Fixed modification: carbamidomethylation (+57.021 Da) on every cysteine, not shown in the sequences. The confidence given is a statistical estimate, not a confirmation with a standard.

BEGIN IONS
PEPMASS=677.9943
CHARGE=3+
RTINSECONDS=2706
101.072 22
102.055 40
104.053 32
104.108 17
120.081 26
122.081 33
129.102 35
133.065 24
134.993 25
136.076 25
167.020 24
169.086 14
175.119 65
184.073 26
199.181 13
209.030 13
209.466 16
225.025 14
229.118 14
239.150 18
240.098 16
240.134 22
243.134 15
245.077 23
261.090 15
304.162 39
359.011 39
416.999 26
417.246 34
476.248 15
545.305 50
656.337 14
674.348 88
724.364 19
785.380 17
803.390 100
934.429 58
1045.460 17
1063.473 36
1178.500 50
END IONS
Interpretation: QKLEQNLDEMEEQLER (confidence 99%)
Modifications: none; Precursor mass error: +1.6 ppm; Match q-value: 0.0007; Residues the ladder does not order: Q1-L7
Explained peaks:
y1	175.119
y2	304.162
y3	417.246
y4	545.305
y5	674.348
y6	803.390
y7	934.429
y8	1063.473
y9	1178.500
y5-H2O	656.337
y6-H2O	785.380
y8-H2O	1045.460
b2-H2O	239.150
b2-NH3	240.134
b2-H2O^2	120.081
b6-NH3	724.364
b8-H2O^2	476.248
a1	101.072
int LD	229.118
int LE	243.134
int DE	245.077
int EM	261.090
Imm-E	102.055
Imm-M	104.053

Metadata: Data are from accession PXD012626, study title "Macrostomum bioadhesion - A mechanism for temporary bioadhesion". Material from Macrostomum lignano was analysed. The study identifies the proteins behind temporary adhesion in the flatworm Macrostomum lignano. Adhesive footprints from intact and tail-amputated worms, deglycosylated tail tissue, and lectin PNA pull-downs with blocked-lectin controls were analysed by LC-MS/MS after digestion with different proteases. The sample: strain: DV1. The peptides result from digestion with trypsin. The peptide ions were fragmented by HCD; the mass spectrometer was Q Exactive.